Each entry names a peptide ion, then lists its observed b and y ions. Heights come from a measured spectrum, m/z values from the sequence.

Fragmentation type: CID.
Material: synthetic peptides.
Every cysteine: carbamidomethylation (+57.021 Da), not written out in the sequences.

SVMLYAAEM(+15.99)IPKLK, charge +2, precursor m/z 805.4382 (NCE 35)
260.197	53	y_2
318.148	214	b_3
388.292	43	y_3
431.232	151	b_4
473.276	22	y_8^2
485.345	979	y_4
508.794	47	y_9^2
590.326	159	y_10^2
594.296	75	b_5
598.429	165	y_5
665.333	82	b_6
675.843	48	b_12^2
712.388	628	y_12^2
732.385	55	b_13^2
736.370	58	b_7
745.464	322	y_6
865.412	83	b_8
874.507	377	y_7
945.544	650	y_8
1012.448	265	b_9
1016.581	999	y_9
1125.532	312	b_10
1179.644	720	y_10
1222.585	43	b_11
1292.728	103	y_11
1350.680	27	b_12
1423.769	29	y_12
1463.764	252	b_13
1522.837	3	y_13

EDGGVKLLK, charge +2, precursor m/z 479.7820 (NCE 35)
147.113	137	y_1
245.077	37	b_2
251.192	1	y_4^2
260.197	124	y_2
300.726	10	y_5^2
302.098	4	b_3
357.747	999	y_7^2
373.281	167	y_3
406.729	28	b_8^2
415.261	323	y_8^2
458.188	26	b_5
501.376	242	y_4
586.283	20	b_6
600.444	57	y_5
657.466	50	y_6
699.367	43	b_7
714.487	255	y_7
812.451	222	b_8
829.514	16	y_8

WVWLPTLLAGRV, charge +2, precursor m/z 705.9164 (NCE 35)
274.187	3	y_2
286.155	125	b_2
331.209	31	y_3
365.235	19	y_7^2
402.246	54	y_4
413.761	24	y_8^2
470.303	19	y_9^2
472.234	257	b_3
515.330	66	y_5
563.343	55	y_10^2
585.318	377	b_4
628.414	22	y_6
647.377	438	b_11^2
682.371	34	b_5
729.462	17	y_7
783.419	12	b_6
826.515	999	y_8
896.503	43	b_7
939.599	207	y_9
1009.587	58	b_8
1080.624	30	b_9
1125.678	441	y_10
1137.646	6	b_10
1224.746	7	y_11
1293.747	4	b_11

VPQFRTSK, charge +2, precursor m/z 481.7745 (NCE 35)
147.113	5	y_1
197.128	19	b_2
234.145	4	y_2
246.150	1	y_4^2
314.682	1	b_5^2
325.187	10	b_3
335.193	13	y_3
383.714	72	y_6^2
408.722	12	b_7^2
432.240	999	y_7^2
491.294	15	y_4
628.357	13	b_5
638.362	79	y_5
729.404	9	b_6
766.421	113	y_6
816.436	27	b_7
863.473	29	y_7

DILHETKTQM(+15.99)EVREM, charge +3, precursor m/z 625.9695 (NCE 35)
218.105	6	y_3^2
229.118	239	b_2
240.134	34	b_4^2
279.101	68	y_2
304.656	4	b_5^2
332.160	17	y_5^2
342.202	59	b_3
355.179	52	b_6^2
419.227	19	b_7^2
435.202	153	y_3
479.261	335	b_4
520.231	177	y_8^2
533.780	208	b_9^2
534.270	384	y_4
584.278	251	y_9^2
607.298	987	b_10^2
608.304	900	b_5
634.802	256	y_10^2
663.313	209	y_5
671.819	95	b_11^2
699.324	972	y_11^2
709.352	685	b_6
721.353	130	b_12^2
767.853	999	y_12^2
799.404	217	b_13^2
810.348	299	y_6
824.395	829	y_13^2
837.446	173	b_7
863.925	299	b_14^2
938.407	103	y_7
938.494	103	b_8
1039.455	108	y_8
1066.553	40	b_9
1167.550	6	y_9
1213.588	6	b_10
1268.597	43	y_10
1397.640	14	y_11

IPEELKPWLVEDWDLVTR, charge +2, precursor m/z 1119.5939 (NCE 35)
340.187	6	b_3
375.235	6	y_3
469.229	152	b_4
488.319	96	y_4
553.816	1	b_9^2
582.313	101	b_5
603.346	14	y_5
603.350	14	b_10^2
623.327	2	y_10^2
667.871	1	b_11^2
710.408	174	b_6
716.367	1	y_11^2
789.425	178	y_6
807.461	9	b_7
818.424	1	b_13^2
828.941	49	y_13^2
875.938	2	b_14^2
885.483	27	y_14^2
904.452	57	y_7
932.480	4	b_15^2
950.004	66	y_15^2
993.540	29	b_8
1014.525	37	y_16^2
1032.538	4	b_17^2
1033.495	89	y_8
1063.052	101	y_17^2
1106.625	37	b_9
1132.563	77	y_9
1205.693	40	b_10
1245.647	57	y_10
1334.735	26	b_11
1431.727	47	y_11
1449.762	76	b_12
1528.779	999	y_12
1635.842	6	b_13
1656.874	73	y_13
1750.869	35	b_14
1769.958	19	y_14
1863.953	5	b_15
1899.001	8	y_15
1963.021	5	b_16

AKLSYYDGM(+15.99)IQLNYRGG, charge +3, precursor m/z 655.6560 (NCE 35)
200.139	21	b_2
282.163	3	b_5^2
283.638	11	y_5^2
289.162	67	y_3
313.223	19	b_3
340.180	47	y_6^2
400.255	50	b_4
404.209	116	y_7^2
421.208	3	b_7^2
449.719	8	b_8^2
452.225	247	y_4
460.751	165	y_8^2
523.237	106	b_9^2
534.269	43	y_9^2
562.779	91	y_10^2
563.319	180	b_5
566.268	999	y_5
579.779	110	b_10^2
620.293	102	y_11^2
643.808	232	b_11^2
679.352	813	y_6
700.350	257	b_12^2
701.825	174	y_12^2
726.382	110	b_6
757.371	107	b_13^2
783.356	113	y_13^2
807.411	527	y_7
826.872	42	y_14^2
838.903	68	b_14^2
841.409	109	b_7
883.414	129	y_15^2
898.430	32	b_8
916.954	145	b_15^2
920.495	129	y_8
945.464	7	b_16^2
947.462	1	y_16^2
1045.466	231	b_9
1067.530	6	y_9
1124.552	15	y_10
1158.550	140	b_10
1239.579	6	y_11
1286.609	33	b_11
1399.693	6	b_12
1402.642	2	y_12

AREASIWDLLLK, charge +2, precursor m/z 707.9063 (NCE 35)
228.146	22	b_2
260.197	145	y_2
314.674	1	b_6^2
357.188	19	b_3
373.281	89	y_3
394.239	2	y_6^2
407.714	7	b_7^2
428.225	23	b_4
465.227	106	b_8^2
486.365	519	y_4
494.297	1	y_8^2
515.257	28	b_5
521.769	158	b_9^2
529.816	1	y_9^2
578.311	78	b_10^2
594.337	3	y_10^2
601.392	74	y_5
628.341	136	b_6
634.854	18	b_11^2
672.388	9	y_11^2
787.471	83	y_6
814.421	81	b_7
900.555	24	y_7
929.448	999	b_8
987.587	31	y_8
1042.532	414	b_9
1058.625	41	y_9
1155.616	627	b_10
1187.667	56	y_10
1268.700	383	b_11

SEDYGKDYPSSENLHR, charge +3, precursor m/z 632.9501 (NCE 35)
213.135	3	y_3^2
217.082	129	b_2
270.156	17	y_4^2
312.178	88	y_2
332.109	170	b_3
334.677	14	y_5^2
378.193	52	y_6^2
398.161	2	b_7^2
421.709	16	y_7^2
425.262	67	y_3
470.236	392	y_8^2
479.693	16	b_8^2
495.172	47	b_4
528.219	40	b_9^2
539.305	166	y_4
551.767	433	y_9^2
552.194	433	b_5
571.735	29	b_10^2
609.281	76	y_10^2
615.251	187	b_11^2
668.347	131	y_5
673.328	37	y_11^2
679.773	56	b_12^2
680.289	56	b_6
701.839	432	y_12^2
755.379	219	y_6
783.371	480	y_13^2
793.336	58	b_14^2
795.316	280	b_7
840.884	999	y_14^2
842.411	225	y_7
861.866	153	b_15^2
905.406	27	y_15^2
939.464	140	y_8
958.379	316	b_8
1055.432	7	b_9
1102.528	54	y_9
1142.464	35	b_10
1217.555	24	y_10
1229.496	13	b_11
1345.650	1	y_11
1358.538	15	b_12
1472.581	5	b_13
1585.665	5	b_14

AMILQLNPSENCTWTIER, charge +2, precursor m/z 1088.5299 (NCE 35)
304.162	5	y_2
316.169	11	b_3
417.246	33	y_3
429.253	31	b_4
518.293	138	y_4
557.312	52	b_5
648.288	1	y_10^2
670.396	124	b_6
696.814	7	y_11^2
704.373	91	y_5
753.836	11	y_12^2
784.439	148	b_7
805.420	56	y_6
810.378	6	y_13^2
874.407	42	y_14^2
881.491	14	b_8
930.949	96	y_15^2
965.451	70	y_7
968.523	16	b_9
987.491	18	y_16^2
1053.011	17	y_17^2
1079.494	142	y_8
1097.566	13	b_10
1208.536	57	y_9
1211.609	27	b_11
1295.568	63	y_10
1371.640	28	b_12
1392.621	999	y_11
1472.687	34	b_13
1506.664	384	y_12
1619.748	120	y_13
1658.766	75	b_14
1747.807	37	y_14
1759.814	25	b_15
1860.891	6	y_15
1872.898	33	b_16
1973.975	1	y_16

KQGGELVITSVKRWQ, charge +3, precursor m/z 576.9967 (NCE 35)
186.106	1	b_4^2
245.132	3	y_3^2
257.161	13	b_2
307.169	1	b_6^2
309.180	12	y_4^2
314.182	6	b_3
333.156	19	y_2
356.703	16	b_7^2
358.714	23	y_5^2
371.204	6	b_4
402.230	49	y_6^2
413.245	9	b_8^2
452.754	93	y_7^2
463.769	33	b_9^2
489.257	100	y_3
500.246	21	b_5
507.285	4	b_10^2
509.296	69	y_8^2
556.819	28	b_11^2
558.830	59	y_9^2
613.330	42	b_6
615.372	44	y_10^2
617.352	130	y_4
620.867	5	b_12^2
679.893	13	y_11^2
698.917	19	b_13^2
708.404	34	y_12^2
712.399	132	b_7
716.420	59	y_5
736.915	742	y_13^2
800.944	999	y_14^2
803.452	101	y_6
825.483	45	b_8
904.500	115	y_7
926.531	13	b_9
1013.563	10	b_10
1017.584	61	y_8
1112.631	12	b_11
1116.652	9	y_9
1229.736	4	y_10